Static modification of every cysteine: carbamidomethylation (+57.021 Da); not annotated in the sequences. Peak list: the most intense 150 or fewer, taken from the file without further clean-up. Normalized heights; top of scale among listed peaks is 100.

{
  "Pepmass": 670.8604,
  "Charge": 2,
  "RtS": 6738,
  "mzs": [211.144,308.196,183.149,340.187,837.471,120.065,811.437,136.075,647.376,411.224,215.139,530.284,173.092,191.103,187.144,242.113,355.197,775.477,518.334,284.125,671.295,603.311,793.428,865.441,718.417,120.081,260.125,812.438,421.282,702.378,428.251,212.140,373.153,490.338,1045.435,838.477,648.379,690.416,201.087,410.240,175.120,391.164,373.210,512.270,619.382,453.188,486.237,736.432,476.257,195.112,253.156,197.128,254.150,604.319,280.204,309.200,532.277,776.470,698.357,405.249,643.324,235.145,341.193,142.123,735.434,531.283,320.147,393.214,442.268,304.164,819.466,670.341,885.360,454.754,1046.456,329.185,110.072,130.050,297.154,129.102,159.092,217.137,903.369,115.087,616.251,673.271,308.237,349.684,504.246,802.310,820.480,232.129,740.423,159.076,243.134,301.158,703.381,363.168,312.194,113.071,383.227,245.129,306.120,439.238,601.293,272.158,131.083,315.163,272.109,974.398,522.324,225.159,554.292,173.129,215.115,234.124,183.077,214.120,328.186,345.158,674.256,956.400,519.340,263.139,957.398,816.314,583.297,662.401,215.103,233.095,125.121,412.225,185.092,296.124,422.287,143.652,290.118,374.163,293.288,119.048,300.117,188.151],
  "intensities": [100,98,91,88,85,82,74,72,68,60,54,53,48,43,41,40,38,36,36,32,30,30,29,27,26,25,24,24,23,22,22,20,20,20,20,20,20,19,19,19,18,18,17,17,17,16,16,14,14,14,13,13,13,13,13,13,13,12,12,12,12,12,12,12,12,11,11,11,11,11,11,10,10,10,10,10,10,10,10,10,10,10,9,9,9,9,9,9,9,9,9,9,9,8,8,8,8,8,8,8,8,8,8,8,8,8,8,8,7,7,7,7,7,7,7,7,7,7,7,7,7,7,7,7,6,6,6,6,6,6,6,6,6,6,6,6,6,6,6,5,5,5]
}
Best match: ITGTMPPLPLEAT
Conf.: near certain
Could also be: none close
Mods: none
Formula: C60H101N13O19S
Calculated mass: 1339.7057 Da
Error: +0.4 ppm
Bonds covered: 10 of 12
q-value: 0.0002
Protein: Monocyte differentiation antigen CD14 (CD14, P08571)
Protein positions: 128-140
Fragment ions: 308.196 is int. PPL, 340.187 is int. PLE, 837.471 is y8, 120.065 is y1, 811.437 is b8, 647.376 is int. PPLPLE, 411.224 is int. PLEA, 215.139 is b2, 530.284 is y5, 173.092 is y2-H2O, 191.103 is y2, 187.144 is a2, 242.113 is int. TGT-H2O, 355.197 is b4-H2O, 518.334 is int. PPLPL, 793.428 is b8-H2O, 260.125 is int. TGT, 812.438 is b8 iso1, 421.282 is int. PLPL, 838.477 is y8 iso1, 648.379 is int. PPLPLE iso1, 391.164 is int. TGTM, 373.210 is b4, 512.270 is y5-H2O, 486.237 is b5-H2O, 476.257 is a5, 197.128 is b2-H2O, 254.150 is b3-H2O, 309.200 is int. PPL iso1, 698.357 is b7, 405.249 is int. PPLP, 341.193 is int. PLE iso1, 531.283 is y5 iso1, 320.147 is y3, 819.466 is y8-H2O, 504.246 is b5, 740.423 is y7, 439.238 is int. MPPL, 601.293 is b6, 272.158 is b3, 519.340 is int. PPLPL iso1, 583.297 is b6-H2O, 412.225 is int. PLEA iso1, 422.287 is int. PLPL iso1, 290.118 is int. GTM

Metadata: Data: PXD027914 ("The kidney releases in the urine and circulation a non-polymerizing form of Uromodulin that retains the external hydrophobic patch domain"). Organism(s): Homo sapiens. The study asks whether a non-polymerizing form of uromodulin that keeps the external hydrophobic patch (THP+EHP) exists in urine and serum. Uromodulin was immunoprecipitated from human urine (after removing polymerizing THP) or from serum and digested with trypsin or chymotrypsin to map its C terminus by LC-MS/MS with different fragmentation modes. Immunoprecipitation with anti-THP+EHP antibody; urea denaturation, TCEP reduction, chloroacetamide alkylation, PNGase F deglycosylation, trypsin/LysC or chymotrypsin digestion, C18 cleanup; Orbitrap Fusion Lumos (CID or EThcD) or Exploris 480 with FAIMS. Recorded for this sample: material: urine; method: Orbitrap Exploris 480, FAIMS 3 compensation voltages, 180 min gradient. Proteins were digested with trypsin. Peptide fragmentation: HCD.